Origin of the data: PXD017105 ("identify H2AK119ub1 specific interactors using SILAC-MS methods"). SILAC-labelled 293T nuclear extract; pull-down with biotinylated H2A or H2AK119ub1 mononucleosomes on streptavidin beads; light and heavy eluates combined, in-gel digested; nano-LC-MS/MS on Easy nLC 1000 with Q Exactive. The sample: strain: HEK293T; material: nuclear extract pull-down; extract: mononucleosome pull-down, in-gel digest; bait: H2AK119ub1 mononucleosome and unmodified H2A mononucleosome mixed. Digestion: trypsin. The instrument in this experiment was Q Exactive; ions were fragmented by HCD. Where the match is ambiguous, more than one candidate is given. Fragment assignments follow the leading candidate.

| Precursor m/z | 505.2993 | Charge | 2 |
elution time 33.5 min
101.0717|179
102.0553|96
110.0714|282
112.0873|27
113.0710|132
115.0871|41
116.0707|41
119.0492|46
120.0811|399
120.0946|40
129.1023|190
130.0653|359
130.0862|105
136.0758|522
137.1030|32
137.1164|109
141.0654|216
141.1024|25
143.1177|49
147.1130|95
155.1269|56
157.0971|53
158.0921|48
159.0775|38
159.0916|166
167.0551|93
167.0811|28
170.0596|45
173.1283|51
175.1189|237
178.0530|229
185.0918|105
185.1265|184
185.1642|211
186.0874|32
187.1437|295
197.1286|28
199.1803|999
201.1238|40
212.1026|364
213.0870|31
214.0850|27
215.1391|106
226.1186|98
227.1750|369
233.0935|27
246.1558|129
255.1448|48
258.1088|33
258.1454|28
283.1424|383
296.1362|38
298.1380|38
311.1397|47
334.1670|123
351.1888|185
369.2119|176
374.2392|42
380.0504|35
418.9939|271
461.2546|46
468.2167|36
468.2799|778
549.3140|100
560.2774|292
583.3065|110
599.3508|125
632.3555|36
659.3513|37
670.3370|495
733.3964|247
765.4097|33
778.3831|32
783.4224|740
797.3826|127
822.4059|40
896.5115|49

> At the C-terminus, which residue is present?
Arginine (R).

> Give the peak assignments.
y1 (185.1265) | a2 (199.1803) | b2 (227.1750) | y3 (369.2119) | y4 (468.2799) | y5 (583.3065) | y6 (670.3370) | y7-H2O (765.4097) | y7 (783.4224) | y8 (896.5115)

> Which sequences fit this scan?
1. IIISDVPSR[Label:13C(6)15N(4)] (confidence 0.99)